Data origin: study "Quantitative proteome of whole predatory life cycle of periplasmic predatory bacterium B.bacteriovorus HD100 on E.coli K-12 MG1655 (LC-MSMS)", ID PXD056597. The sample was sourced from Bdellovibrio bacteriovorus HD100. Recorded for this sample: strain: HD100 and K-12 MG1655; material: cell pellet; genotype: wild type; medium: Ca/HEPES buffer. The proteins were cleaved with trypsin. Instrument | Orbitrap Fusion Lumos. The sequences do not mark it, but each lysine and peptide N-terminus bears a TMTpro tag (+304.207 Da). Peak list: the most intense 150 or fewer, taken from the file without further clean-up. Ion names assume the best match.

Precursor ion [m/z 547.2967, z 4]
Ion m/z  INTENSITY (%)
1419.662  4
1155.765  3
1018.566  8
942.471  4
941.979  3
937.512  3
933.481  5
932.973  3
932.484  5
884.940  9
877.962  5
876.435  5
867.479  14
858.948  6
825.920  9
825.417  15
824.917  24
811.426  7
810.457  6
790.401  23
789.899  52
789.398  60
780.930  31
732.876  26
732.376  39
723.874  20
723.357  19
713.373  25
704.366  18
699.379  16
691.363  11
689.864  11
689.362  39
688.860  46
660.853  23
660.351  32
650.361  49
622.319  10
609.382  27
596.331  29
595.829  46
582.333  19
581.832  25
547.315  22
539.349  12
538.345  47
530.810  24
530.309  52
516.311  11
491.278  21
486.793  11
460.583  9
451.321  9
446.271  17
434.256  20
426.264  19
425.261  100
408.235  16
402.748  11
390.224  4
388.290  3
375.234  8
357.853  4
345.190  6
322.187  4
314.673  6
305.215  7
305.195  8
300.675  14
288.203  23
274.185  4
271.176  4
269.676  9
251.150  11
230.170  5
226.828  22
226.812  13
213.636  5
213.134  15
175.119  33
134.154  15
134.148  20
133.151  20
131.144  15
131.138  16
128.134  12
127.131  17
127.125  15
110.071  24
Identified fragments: 110.071 -> immonium H; 127.125 -> reporter; 127.131 -> reporter; 128.134 -> reporter; 131.138 -> reporter; 131.144 -> reporter; 133.151 -> reporter; 134.148 -> reporter; 134.154 -> reporter; 175.119 -> y1+; 213.134 -> y3++; 213.636 -> y3++ 13C; 251.150 -> int IH; 269.676 -> y4++; 271.176 -> y2-NH3+; 288.203 -> y2+; 305.195 -> y5++; 305.215 -> whole tag; 322.187 -> int AIH; 402.748 -> b4++; 408.235 -> y3-NH3+; 425.261 -> y3+; 426.264 -> y3+ 13C; 486.793 -> b6++; 530.309 -> b7++; 530.810 -> b7++ 13C; 538.345 -> y4+; 539.349 -> y4+ 13C; 595.829 -> b8++; 596.331 -> b8++ 13C; 609.382 -> y5+; 660.351 -> b9++; 660.853 -> b9++ 13C; 688.860 -> b10++; 689.362 -> b10++ 13C; 689.864 -> b10++ 13C2; 732.376 -> b11++; 732.876 -> b11++ 13C; 789.398 -> b12++; 789.899 -> b12++ 13C; 790.401 -> b12++ 13C2; 810.457 -> y7+; 824.917 -> b13++; 825.417 -> b13++ 13C; 825.920 -> b13++ 13C2; 867.479 -> y8+; 876.435 -> y16-NH3++; 884.940 -> y16++
Possible identities:
* LETRPASMEGSNAIHIR | 0.99
Calculated mass: 2185.1598 Da
Precursor error: -1.0 ppm
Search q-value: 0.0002